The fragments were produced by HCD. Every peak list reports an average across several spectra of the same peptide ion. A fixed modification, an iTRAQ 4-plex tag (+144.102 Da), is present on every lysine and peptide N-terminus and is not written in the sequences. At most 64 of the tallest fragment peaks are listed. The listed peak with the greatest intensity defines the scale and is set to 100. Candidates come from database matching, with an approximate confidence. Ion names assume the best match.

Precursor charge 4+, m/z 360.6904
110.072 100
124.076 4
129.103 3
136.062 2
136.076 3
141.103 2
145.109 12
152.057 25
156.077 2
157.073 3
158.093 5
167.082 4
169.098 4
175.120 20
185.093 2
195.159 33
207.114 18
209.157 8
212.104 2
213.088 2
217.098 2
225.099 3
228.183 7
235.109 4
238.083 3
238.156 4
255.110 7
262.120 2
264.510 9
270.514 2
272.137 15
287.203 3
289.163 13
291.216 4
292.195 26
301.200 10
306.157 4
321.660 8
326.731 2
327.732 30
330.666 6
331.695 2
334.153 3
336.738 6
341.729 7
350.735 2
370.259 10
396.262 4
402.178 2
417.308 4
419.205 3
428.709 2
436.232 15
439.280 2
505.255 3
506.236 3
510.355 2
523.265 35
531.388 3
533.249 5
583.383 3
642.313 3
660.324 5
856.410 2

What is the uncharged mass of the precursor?
The value is 1438.732 Da, the product of (m/z − 1.00728) and 4.

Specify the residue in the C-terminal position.
That is arginine (R).

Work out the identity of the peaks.
175.12: y1, 289.16: y2, 436.23: y3, 523.27: y4, 660.32: y5, 330.67: y5^2, 417.31: b1, 209.16: b1^2, 158.09: y1-NH3, 272.14: y2-NH3, 419.21: y3-NH3, 505.26: y4-H2O, 506.24: y4-NH3, 642.31: y5-H2O, 321.66: y5-H2O^2, 583.38: b3-H3PO4, 292.20: b3-H3PO4^2, 341.73: b4-H3PO4^2, 207.11: int(SF-CO), 217.10: int(SF-H2O), 225.10: int(HS), 235.11: int(SF), 262.12: int(FN), 110.07: imm H, 145.11: intact tag

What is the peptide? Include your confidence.
1. KPS[Phospho]VHSFNR 99%

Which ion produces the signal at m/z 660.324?
That's y5 at m/z 660.324, in other words the last 5 residues (HSFNR), charge 1+.

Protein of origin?
Cytoadherence-linked asexual protein 3.1 (CLAG3.1, O77310), residues 1190 to 1198.